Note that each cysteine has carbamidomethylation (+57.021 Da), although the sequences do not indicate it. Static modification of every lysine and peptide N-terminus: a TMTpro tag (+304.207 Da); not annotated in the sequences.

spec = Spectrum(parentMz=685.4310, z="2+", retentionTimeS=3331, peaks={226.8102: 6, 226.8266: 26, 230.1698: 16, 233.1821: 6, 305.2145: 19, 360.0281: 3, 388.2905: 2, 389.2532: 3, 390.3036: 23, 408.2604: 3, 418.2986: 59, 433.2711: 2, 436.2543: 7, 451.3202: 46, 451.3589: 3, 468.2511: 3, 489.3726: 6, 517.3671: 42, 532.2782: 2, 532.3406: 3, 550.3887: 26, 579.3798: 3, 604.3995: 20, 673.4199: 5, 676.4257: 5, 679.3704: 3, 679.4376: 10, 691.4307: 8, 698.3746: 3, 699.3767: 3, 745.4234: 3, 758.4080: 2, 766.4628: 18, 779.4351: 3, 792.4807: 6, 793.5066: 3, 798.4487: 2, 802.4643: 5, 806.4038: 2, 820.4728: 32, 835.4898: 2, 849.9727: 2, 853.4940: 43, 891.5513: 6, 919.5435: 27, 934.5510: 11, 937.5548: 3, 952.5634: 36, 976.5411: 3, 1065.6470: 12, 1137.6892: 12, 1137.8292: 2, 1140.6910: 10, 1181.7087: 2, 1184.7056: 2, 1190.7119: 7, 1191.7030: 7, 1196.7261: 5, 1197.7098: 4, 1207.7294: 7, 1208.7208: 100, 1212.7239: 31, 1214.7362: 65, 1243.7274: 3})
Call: LVSSEVK [99%]
PTMs: only the fixed ones; Formula: C49[13C]14H110N10[15N]4O18; Precursor error: +0.1 ppm; Bonds covered: 6 of 6; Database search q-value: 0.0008; Neutral mass: 1368.847 Da; Order taken from the database: none
Matched peaks:
m/z 305.2145: tag ion
m/z 390.3036: a1
m/z 418.2986: b1
m/z 451.3202: y1
m/z 489.3726: a2
m/z 517.3671: b2
m/z 550.3887: y2
m/z 604.3995: b3
m/z 673.4199: b4-H2O
m/z 676.4257: precursor-H2O 2+
m/z 679.4376: y3
m/z 691.4307: b4
m/z 766.4628: y4
m/z 792.4807: a5
m/z 802.4643: b5-H2O
m/z 820.4728: b5
m/z 835.4898: y5-H2O
m/z 853.4940: y5
m/z 891.5513: a6
m/z 919.5435: b6
m/z 934.5510: y6-H2O
m/z 952.5634: y6

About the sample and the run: Peptides were produced with trypsin as the protease. MS used: Orbitrap Fusion Lumos.